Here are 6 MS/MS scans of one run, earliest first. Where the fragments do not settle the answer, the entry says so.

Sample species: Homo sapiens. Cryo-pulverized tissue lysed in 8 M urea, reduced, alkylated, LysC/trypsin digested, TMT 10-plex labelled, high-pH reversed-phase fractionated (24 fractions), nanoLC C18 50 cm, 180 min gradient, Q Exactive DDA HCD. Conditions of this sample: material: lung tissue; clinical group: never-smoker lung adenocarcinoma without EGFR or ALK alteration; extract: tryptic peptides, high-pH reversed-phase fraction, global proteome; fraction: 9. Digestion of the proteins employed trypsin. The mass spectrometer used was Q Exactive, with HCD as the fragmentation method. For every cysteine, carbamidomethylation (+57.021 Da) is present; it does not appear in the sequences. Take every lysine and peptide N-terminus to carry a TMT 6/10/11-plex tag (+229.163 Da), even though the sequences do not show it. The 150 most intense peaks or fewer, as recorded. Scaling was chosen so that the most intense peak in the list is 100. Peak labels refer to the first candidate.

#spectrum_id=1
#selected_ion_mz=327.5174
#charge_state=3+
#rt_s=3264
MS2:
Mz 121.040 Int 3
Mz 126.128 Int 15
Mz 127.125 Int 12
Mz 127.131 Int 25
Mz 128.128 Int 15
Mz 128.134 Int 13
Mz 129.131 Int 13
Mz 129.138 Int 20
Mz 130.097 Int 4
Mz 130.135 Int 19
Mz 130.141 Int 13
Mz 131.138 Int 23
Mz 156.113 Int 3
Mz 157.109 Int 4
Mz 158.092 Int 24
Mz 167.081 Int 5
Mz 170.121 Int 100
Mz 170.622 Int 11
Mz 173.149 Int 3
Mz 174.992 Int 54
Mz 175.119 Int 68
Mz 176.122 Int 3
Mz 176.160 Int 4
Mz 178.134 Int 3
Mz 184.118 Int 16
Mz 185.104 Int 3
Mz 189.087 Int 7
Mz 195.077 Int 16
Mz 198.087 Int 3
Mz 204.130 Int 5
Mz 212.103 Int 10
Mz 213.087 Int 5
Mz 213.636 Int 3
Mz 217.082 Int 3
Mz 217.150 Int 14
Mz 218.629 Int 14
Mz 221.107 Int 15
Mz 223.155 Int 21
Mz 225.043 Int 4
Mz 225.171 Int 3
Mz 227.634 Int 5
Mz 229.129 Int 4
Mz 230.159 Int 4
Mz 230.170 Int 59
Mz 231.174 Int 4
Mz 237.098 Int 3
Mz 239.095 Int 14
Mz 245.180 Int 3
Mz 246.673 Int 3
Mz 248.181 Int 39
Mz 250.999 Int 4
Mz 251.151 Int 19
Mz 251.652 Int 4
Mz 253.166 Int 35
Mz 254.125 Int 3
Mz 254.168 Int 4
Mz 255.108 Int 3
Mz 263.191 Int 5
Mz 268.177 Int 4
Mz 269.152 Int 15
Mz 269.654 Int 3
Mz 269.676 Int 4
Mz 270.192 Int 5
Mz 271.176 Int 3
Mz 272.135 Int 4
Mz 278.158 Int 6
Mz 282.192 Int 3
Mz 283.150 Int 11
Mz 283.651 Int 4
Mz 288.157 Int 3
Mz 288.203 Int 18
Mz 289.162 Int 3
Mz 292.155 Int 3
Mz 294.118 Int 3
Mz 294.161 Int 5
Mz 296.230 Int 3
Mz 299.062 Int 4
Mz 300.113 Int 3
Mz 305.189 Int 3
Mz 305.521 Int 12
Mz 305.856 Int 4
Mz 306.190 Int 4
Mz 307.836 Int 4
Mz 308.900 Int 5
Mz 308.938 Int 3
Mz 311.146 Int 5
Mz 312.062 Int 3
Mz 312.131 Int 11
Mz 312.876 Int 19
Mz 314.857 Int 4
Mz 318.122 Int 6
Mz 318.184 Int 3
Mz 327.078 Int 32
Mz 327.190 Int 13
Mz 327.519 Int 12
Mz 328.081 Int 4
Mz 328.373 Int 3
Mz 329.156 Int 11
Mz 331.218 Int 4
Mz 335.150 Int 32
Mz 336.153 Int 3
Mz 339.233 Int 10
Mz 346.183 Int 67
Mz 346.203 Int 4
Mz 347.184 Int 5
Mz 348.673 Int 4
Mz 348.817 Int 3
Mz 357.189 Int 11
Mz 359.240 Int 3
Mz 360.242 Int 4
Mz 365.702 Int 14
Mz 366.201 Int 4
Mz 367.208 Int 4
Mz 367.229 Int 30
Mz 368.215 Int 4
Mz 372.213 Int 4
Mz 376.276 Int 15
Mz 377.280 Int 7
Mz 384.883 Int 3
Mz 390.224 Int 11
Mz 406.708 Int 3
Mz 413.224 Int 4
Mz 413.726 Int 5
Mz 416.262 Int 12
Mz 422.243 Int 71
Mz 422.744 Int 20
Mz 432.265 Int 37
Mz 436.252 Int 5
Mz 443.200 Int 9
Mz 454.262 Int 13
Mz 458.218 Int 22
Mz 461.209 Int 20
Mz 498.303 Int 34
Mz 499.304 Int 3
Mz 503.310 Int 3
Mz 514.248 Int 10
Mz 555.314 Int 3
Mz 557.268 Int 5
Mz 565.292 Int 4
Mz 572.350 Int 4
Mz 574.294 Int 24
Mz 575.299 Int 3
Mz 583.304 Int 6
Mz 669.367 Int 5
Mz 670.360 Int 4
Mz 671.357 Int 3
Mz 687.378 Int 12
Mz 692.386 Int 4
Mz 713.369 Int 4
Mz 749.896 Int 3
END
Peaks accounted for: 175.119 [y1 +R] | 288.203 [y2 +I] | 359.240 [y3 +A] | 416.262 [y4 +G] | 331.218 [b1 +T] | 157.109 [y1-H2O] | 158.092 [y1-NH3] | 270.192 [y2-H2O] | 271.176 [y2-NH3] | 327.519 [precursor^3] | 230.170 [tag ion] | 126.128 [reporter] | 127.125 [reporter] | 127.131 [reporter] | 128.128 [reporter] | 128.134 [reporter] | 129.131 [reporter] | 129.138 [reporter] | 130.135 [reporter] | 130.141 [reporter] | 131.138 [reporter] | 176.122 [y1 isotope] | 231.174 [tag ion isotope]
Possible identities:
  TM[+15.9949]SGAIR (90%)
Matched intensity: 23% | Residues whose order the peaks leave open: M2-S3

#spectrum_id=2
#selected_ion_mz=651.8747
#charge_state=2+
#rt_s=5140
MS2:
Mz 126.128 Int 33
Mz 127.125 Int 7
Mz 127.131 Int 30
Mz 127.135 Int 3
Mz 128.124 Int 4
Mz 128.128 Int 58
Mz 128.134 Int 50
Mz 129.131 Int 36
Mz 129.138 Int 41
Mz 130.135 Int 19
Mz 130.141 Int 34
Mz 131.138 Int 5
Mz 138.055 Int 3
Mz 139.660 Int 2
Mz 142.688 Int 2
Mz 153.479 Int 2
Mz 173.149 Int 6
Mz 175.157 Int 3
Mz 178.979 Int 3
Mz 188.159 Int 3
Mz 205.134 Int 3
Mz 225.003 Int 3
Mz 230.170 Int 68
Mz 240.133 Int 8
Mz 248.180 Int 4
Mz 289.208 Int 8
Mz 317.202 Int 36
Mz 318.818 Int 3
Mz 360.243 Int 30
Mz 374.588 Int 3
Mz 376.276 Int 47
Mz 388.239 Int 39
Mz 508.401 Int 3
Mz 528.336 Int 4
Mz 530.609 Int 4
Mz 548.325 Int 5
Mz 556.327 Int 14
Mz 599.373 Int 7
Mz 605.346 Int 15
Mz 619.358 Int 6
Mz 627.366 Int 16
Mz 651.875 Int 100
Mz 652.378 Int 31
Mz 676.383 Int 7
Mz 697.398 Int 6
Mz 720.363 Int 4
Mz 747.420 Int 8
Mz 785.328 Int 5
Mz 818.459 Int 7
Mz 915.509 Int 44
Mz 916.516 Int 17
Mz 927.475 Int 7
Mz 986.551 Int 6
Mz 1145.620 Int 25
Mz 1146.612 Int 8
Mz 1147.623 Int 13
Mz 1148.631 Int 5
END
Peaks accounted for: 376.276 [y1 +K] | 548.325 [y3 +GD] | 605.346 [y4 +G] | 676.383 [y5 +A] | 747.420 [y6 +A] | 818.459 [y7 +A] | 915.509 [y8 +P] | 986.551 [y9 +A] | 317.202 [b1 +S] | 388.239 [b2 +A] | 556.327 [b4 +PA] | 627.366 [b5 +A] | 927.475 [b9] | 289.208 [a1] | 360.243 [a2] | 528.336 [a4] | 599.373 [a5] | 651.875 [precursor^2] | 240.133 [int(APA)] | 230.170 [tag ion] | 126.128 [reporter] | 127.125 [reporter] | 127.131 [reporter] | 127.135 [reporter] | 128.124 [reporter] | 128.128 [reporter] | 128.134 [reporter] | 129.131 [reporter] | 129.138 [reporter] | 130.135 [reporter] | 130.141 [reporter] | 131.138 [reporter] | 652.378 [precursor^2 isotope] | 916.516 [y8 isotope]
Possible identities:
  SAPAAAGGDK (99%)
Matched intensity: 87% | Residues whose order the peaks leave open: G8-D9

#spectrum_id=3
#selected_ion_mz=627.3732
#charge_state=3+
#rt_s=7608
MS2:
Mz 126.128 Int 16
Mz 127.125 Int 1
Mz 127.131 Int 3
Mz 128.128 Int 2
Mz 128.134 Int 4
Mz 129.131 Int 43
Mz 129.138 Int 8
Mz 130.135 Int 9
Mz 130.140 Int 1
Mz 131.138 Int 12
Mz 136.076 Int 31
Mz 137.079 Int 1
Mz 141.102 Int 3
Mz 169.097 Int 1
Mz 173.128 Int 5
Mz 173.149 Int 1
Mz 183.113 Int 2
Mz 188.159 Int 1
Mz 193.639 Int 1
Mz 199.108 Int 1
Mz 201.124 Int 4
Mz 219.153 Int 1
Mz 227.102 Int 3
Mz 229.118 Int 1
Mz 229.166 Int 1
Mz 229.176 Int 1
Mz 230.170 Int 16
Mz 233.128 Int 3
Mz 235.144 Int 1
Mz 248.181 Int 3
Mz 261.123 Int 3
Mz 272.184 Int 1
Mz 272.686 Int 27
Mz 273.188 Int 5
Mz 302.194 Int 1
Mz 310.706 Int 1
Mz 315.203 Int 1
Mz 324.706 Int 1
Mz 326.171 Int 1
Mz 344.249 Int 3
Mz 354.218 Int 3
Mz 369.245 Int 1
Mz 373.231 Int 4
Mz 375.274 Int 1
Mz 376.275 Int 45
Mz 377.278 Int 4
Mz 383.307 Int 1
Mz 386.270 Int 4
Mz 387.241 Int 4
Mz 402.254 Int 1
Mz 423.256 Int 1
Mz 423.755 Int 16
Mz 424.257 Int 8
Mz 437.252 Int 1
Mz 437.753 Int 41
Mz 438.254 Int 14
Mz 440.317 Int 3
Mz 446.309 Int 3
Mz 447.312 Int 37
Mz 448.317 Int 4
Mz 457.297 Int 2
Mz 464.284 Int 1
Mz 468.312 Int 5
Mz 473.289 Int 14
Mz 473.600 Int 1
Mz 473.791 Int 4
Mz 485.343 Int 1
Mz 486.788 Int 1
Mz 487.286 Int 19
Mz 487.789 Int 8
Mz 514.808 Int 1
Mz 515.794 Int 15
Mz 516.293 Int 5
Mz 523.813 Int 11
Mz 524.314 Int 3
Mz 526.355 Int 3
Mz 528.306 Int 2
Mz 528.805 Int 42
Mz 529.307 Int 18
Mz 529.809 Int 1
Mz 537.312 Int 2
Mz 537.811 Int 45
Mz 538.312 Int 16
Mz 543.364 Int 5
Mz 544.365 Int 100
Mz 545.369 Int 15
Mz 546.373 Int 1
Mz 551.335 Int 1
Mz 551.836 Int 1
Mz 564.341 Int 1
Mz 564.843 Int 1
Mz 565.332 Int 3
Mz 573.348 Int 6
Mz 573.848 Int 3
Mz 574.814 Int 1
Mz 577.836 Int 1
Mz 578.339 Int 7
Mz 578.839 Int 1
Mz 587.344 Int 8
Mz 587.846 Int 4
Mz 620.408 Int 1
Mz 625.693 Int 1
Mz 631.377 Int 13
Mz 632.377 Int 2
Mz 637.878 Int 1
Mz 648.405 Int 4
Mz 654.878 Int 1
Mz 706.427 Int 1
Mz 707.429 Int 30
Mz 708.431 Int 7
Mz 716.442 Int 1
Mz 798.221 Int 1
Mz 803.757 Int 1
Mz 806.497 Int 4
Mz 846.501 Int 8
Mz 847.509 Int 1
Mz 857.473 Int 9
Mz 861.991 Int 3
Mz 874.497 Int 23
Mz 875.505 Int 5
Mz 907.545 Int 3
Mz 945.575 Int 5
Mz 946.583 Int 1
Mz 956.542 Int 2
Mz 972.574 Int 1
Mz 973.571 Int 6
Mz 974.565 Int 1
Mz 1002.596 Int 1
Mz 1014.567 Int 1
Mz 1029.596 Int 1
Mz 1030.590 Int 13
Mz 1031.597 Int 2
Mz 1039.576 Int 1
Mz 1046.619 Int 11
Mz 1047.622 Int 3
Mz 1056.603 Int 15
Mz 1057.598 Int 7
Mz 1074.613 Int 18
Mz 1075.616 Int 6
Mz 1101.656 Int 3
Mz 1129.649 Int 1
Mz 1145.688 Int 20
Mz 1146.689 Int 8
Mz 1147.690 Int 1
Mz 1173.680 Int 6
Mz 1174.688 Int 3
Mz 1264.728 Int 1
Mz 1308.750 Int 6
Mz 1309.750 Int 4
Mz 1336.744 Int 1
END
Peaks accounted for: 376.275 [y1 +K] | 707.429 [y4 +M[+15.9949]AL] | 354.218 [y4^2] | 806.497 [y5 +V] | 945.575 [b4] | 473.289 [b4^2] | 1074.613 [b5 +E] | 537.811 [b5^2] | 1173.680 [b6 +V] | 587.344 [b6^2] | 543.364 [y3-NH3] | 272.184 [y3-NH3^2] | 464.284 [b4-H2O^2] | 1056.603 [b5-H2O] | 528.805 [b5-H2O^2] | 578.339 [b6-H2O^2] | 1046.619 [a5] | 1145.688 [a6] | 230.170 [tag ion] | 126.128 [reporter] | 127.125 [reporter] | 127.131 [reporter] | 128.128 [reporter] | 128.134 [reporter] | 129.131 [reporter] | 129.138 [reporter] | 130.135 [reporter] | 130.140 [reporter] | 131.138 [reporter] | 377.278 [y1 isotope] | 473.791 [b4^2 isotope] | 529.307 [b5-H2O^2 isotope] | 529.809 [b5-H2O^2 2nd isotope] | 538.312 [b5^2 isotope] | 578.839 [b6-H2O^2 isotope] | 587.846 [b6^2 isotope] | 708.431 [y4 isotope] | 946.583 [b4 isotope] | 1047.622 [a5 isotope] | 1057.598 [b5-H2O isotope] | 1075.616 [b5 isotope] | 1146.689 [a6 isotope] | 1147.690 [a6 2nd isotope] | 1174.688 [b6 isotope]
Possible identities:
  KTQEEVM[+15.9949]ALK (65%)

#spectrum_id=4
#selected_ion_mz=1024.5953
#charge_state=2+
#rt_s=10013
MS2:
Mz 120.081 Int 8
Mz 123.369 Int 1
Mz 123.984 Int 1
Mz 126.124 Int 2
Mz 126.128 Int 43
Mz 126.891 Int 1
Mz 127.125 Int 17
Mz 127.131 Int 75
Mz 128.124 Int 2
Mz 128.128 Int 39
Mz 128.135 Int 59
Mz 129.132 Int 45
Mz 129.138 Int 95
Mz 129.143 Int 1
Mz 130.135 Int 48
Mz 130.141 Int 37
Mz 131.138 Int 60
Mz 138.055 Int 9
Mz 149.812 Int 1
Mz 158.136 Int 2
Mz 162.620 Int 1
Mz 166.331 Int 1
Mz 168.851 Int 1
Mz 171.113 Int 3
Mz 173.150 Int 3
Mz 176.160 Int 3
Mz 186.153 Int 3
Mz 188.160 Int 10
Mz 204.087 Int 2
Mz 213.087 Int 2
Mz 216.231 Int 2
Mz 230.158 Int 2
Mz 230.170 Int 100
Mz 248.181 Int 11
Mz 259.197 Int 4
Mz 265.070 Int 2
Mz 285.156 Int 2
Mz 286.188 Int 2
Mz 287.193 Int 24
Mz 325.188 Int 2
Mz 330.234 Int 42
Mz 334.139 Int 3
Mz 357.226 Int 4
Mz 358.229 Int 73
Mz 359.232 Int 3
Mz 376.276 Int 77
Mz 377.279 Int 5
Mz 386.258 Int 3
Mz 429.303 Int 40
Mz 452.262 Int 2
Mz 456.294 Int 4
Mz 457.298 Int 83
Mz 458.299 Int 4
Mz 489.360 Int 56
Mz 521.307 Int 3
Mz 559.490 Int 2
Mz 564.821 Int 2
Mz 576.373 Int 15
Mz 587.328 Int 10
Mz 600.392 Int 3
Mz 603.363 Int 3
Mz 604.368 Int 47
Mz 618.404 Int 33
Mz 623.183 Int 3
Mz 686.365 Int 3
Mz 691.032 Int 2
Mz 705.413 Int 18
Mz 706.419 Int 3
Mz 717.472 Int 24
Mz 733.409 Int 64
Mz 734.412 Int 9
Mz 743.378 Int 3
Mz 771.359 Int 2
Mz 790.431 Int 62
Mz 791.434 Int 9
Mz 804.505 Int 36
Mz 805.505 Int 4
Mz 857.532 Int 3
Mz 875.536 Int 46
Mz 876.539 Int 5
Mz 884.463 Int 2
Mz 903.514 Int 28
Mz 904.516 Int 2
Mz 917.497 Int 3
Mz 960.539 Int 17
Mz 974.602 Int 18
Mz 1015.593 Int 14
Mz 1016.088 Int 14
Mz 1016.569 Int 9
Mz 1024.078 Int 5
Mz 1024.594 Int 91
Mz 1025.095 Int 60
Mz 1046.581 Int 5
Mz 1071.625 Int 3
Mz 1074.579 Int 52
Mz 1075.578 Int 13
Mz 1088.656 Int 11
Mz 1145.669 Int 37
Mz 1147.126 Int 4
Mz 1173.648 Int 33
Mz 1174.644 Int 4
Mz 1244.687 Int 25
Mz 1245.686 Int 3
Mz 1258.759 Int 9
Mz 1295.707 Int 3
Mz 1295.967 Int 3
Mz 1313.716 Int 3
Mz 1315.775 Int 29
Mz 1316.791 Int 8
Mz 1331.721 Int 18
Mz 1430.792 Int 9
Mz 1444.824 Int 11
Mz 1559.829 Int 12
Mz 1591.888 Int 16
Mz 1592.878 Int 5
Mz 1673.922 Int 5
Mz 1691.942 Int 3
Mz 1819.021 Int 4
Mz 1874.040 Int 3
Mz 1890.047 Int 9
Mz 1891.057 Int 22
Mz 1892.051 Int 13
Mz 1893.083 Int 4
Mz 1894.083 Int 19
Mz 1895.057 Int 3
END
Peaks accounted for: 376.276 [y1 +K] | 489.360 [y2 +L] | 618.404 [y3 +E] | 717.472 [y4 +V] | 804.505 [y5 +S] | 875.536 [y6 +A] | 974.602 [y7 +V] | 1088.656 [y8 +N] | 1145.669 [y9 +G] | 1258.759 [y10 +L] | 1315.775 [y11 +G] | 1444.824 [y12 +E] | 1591.888 [y13 +F] | 287.193 [b1 +G] | 358.229 [b2 +A] | 457.298 [b3 +V] | 604.368 [b4 +F] | 733.409 [b5 +E] | 790.431 [b6 +G] | 903.514 [b7 +L] | 960.539 [b8 +G] | 1074.579 [b9 +N] | 1173.648 [b10 +V] | 1244.687 [b11 +A] | 1331.721 [b12 +S] | 1430.792 [b13 +V] | 1559.829 [b14 +E] | 600.392 [y3-H2O] | 857.532 [y6-H2O] | 1071.625 [y8-NH3] | 1673.922 [y14-NH3] | 1313.716 [b12-H2O] | 259.197 [a1] | 330.234 [a2] | 429.303 [a3] | 576.373 [a4] | 705.413 [a5] | 1046.581 [a9] | 1015.593 [precursor-H2O^2] | 1024.594 [precursor^2] | 171.113 [int(AV)] | 285.156 [int(LGN)] | 334.139 [int(FEG)] | 120.081 [Imm-F] | 230.170 [tag ion] | 126.124 [reporter] | 126.128 [reporter] | 127.125 [reporter] | 127.131 [reporter] | 128.124 [reporter] | 128.128 [reporter] | 128.135 [reporter] | 129.132 [reporter] | 129.138 [reporter] | 129.143 [reporter] | 130.135 [reporter] | 130.141 [reporter] | 131.138 [reporter] | 359.232 [b2 isotope] | 377.279 [y1 isotope] | 458.299 [b3 isotope] | 706.419 [a5 isotope] | 734.412 [b5 isotope] | 791.434 [b6 isotope] | 805.505 [y5 isotope] | 876.539 [y6 isotope] | 904.516 [b7 isotope] | 1016.088 [precursor-H2O^2 isotope] | 1025.095 [precursor^2 isotope] | 1075.578 [b9 isotope] | 1174.644 [b10 isotope] | 1245.686 [b11 isotope] | 1592.878 [y13 isotope]
Possible identities:
  GAVFEGLGNVASVELK (99%)
Matched intensity: 90% | Residues whose order the peaks leave open: none

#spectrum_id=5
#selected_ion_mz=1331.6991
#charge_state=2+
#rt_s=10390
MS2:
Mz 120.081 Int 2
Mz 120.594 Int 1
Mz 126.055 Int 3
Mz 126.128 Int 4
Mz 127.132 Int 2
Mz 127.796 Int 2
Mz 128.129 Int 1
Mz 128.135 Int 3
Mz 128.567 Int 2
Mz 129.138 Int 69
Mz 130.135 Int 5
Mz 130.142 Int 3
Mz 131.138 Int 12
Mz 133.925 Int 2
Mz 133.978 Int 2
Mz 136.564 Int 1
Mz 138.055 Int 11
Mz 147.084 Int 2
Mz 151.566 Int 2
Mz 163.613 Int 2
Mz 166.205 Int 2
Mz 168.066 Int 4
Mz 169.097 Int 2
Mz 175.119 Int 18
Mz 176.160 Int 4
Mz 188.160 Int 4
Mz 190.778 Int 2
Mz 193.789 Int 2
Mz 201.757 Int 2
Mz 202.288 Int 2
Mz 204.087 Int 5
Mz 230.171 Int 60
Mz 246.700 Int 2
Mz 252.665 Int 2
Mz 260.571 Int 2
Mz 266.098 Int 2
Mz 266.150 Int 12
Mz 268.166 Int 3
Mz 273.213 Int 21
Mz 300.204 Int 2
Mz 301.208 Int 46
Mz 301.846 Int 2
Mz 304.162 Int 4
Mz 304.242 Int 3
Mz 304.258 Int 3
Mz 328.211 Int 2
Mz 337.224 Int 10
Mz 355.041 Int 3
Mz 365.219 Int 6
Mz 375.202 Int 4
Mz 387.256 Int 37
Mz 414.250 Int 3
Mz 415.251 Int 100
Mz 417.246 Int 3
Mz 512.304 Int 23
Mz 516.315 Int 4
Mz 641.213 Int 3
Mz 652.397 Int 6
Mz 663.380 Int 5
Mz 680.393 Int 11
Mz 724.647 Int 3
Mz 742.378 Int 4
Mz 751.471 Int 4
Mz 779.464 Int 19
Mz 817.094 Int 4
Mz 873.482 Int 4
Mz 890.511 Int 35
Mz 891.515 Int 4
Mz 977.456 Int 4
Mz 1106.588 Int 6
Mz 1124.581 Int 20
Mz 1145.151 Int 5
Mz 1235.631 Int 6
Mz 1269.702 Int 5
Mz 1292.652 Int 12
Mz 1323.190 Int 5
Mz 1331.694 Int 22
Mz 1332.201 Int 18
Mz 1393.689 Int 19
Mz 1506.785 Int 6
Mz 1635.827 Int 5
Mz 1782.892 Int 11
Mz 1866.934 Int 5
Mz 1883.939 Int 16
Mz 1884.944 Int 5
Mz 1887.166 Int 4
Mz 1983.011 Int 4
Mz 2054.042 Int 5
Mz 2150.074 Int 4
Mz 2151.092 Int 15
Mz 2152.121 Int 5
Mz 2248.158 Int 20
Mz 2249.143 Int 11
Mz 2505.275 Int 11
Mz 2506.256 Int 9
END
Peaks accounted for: 175.119 [y1 +R] | 304.162 [y2 +E] | 417.246 [y3 +I] | 516.315 [y4 +V] | 663.380 [y5 +F] | 890.511 [y7 +NI] | 1106.588 [y9 +TD] | 1235.631 [y10 +E] | 1292.652 [y11 +G] | 1393.689 [y12 +T] | 1506.785 [y13 +L] | 1635.827 [y14 +E] | 1782.892 [y15 +F] | 1883.939 [y16 +T] | 1983.011 [y17 +V] | 2054.042 [y18 +A] | 2151.092 [y19 +P] | 2248.158 [y20 +P] | 1124.581 [y20^2] | 301.208 [b1 +A] | 415.251 [b2 +N] | 512.304 [b3 +P] | 680.393 [b5 +PA] | 779.464 [b6 +V] | 1269.702 [b10] | 873.482 [y7-NH3] | 273.213 [a1] | 387.256 [a2] | 652.397 [a5] | 751.471 [a6] | 1323.190 [precursor-NH3^2] | 1331.694 [precursor^2] | 169.097 [int(PA)] | 266.150 [int(PPA)] | 268.166 [int(PAV)] | 365.219 [int(PPAV)] | 375.202 [int(NIF)] | 120.081 [Imm-F] | 230.171 [tag ion] | 126.128 [reporter] | 127.132 [reporter] | 128.129 [reporter] | 128.135 [reporter] | 129.138 [reporter] | 130.135 [reporter] | 130.142 [reporter] | 131.138 [reporter] | 891.515 [y7 isotope] | 1332.201 [precursor^2 isotope] | 1884.944 [y16 isotope] | 2249.143 [y20 isotope]
Possible identities:
  ANPPAVTFELTGETDNIFVIER (99%)
Matched intensity: 83% | Residues whose order the peaks leave open: T14-D15, N16-I17

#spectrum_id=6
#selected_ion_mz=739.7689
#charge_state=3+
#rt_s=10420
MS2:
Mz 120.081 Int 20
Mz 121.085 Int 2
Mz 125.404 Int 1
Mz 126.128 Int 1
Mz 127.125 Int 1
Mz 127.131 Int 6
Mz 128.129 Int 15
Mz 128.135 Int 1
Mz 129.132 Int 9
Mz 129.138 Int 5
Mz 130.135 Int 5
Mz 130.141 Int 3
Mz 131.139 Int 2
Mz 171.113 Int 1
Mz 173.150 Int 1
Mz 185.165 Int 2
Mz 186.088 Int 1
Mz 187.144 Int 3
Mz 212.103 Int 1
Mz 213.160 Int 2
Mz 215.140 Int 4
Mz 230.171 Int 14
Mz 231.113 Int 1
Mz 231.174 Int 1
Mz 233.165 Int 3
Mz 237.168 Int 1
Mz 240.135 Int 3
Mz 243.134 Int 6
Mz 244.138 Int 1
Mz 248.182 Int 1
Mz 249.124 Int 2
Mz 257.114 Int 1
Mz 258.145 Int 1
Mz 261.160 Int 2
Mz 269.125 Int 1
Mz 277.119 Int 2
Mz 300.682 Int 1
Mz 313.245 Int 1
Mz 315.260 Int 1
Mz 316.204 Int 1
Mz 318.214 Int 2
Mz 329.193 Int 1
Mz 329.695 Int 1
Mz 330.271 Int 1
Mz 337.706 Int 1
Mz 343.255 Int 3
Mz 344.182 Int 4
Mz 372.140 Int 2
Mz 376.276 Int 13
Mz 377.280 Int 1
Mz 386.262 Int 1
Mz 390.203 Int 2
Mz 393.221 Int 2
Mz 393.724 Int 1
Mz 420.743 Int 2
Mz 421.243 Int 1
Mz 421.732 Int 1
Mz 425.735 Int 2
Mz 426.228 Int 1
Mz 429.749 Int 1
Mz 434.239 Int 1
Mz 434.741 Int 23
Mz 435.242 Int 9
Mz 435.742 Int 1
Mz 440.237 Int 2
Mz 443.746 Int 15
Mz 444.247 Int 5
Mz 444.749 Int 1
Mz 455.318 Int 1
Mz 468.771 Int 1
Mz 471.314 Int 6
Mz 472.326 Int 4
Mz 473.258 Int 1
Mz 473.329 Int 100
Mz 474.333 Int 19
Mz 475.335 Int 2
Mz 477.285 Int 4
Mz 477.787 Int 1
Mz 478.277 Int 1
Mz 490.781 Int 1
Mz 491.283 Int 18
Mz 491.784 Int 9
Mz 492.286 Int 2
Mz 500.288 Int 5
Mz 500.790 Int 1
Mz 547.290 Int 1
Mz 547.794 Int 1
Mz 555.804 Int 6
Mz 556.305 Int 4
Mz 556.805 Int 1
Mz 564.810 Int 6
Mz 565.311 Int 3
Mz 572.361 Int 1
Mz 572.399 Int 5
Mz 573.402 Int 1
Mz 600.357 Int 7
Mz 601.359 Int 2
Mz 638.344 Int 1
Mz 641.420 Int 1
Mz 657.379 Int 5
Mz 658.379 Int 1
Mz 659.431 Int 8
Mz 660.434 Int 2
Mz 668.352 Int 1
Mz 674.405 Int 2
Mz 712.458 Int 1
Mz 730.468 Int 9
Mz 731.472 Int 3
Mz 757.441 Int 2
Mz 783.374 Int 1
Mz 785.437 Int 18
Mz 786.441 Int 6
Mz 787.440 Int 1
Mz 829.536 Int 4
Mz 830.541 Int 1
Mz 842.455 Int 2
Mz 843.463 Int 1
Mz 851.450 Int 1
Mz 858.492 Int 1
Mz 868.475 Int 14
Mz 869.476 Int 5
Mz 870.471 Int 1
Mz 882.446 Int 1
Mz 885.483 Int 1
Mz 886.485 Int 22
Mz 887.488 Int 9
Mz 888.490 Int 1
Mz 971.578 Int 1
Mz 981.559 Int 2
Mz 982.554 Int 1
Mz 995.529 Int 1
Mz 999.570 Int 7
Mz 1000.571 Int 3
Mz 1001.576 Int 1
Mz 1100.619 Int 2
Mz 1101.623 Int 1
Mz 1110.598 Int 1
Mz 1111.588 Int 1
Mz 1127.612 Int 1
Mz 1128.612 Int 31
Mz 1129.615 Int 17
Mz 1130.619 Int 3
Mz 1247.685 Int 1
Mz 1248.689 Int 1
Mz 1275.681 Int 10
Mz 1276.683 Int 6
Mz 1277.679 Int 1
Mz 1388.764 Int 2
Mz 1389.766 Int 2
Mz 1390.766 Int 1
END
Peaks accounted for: 376.276 [y1 +K] | 473.329 [y2 +P] | 237.168 [y2^2] | 572.399 [y3 +V] | 659.431 [y4 +S] | 730.468 [y5 +A] | 829.536 [y6 +V] | 343.255 [b1 +L] | 471.314 [b2 +Q] | 600.357 [b3 +E] | 657.379 [b4 +G] | 785.437 [b5 +Q] | 886.485 [b6 +T] | 999.570 [b7 +L] | 1128.612 [b8 +E] | 1275.681 [b9 +F] | 1388.764 [b10 +L] | 455.318 [y2-H2O] | 641.420 [y4-H2O] | 712.458 [y5-H2O] | 868.475 [b6-H2O] | 981.559 [b7-H2O] | 1110.598 [b8-H2O] | 1111.588 [b8-NH3] | 315.260 [a1] | 572.361 [a3] | 757.441 [a5] | 858.492 [a6] | 971.578 [a7] | 1100.619 [a8] | 1247.685 [a9] | 171.113 [int(VA)] | 185.165 [int(LV-CO)] | 186.088 [int(GQ)] | 187.144 [int(TL-CO)] | 213.160 [int(LV)] | 215.140 [int(TL)] | 233.165 [int(FL-CO)] | 240.135 [int(VAS-H2O)] | 243.134 [int(LE)] | 249.124 [int(EF-CO)] | 258.145 [int(VAS)] | 261.160 [int(FL)] | 277.119 [int(EF)] | 344.182 [int(TLE)] | 390.203 [int(LEF)] | 120.081 [Imm-F] | 230.171 [tag ion] | 126.128 [reporter] | 127.125 [reporter] | 127.131 [reporter] | 128.129 [reporter] | 128.135 [reporter] | 129.132 [reporter] | 129.138 [reporter] | 130.135 [reporter] | 130.141 [reporter] | 131.139 [reporter] | 121.085 [Imm-F isotope] | 231.174 [tag ion isotope] | 244.138 [int(LE) isotope] | 377.280 [y1 isotope] | 474.333 [y2 isotope] | 475.335 [y2 2nd isotope] | 573.402 [y3 isotope] | 601.359 [b3 isotope] | 658.379 [b4 isotope] | 660.434 [y4 isotope] | 731.472 [y5 isotope] | 786.441 [b5 isotope] | 787.440 [b5 2nd isotope] | 830.541 [y6 isotope] | 869.476 [b6-H2O isotope] | 887.488 [b6 isotope] | 888.490 [b6 2nd isotope] | 982.554 [b7-H2O isotope] | 1000.571 [b7 isotope] | 1001.576 [b7 2nd isotope] | 1101.623 [a8 isotope] | 1129.615 [b8 isotope] | 1130.619 [b8 2nd isotope] | 1248.689 [a9 isotope] | 1276.683 [b9 isotope] | 1277.679 [b9 2nd isotope] | 1389.766 [b10 isotope] | 1390.766 [b10 2nd isotope]
Possible identities:
  LQEGQTLEFLVASVPK (99%)
Matched intensity: 75% | Residues whose order the peaks leave open: none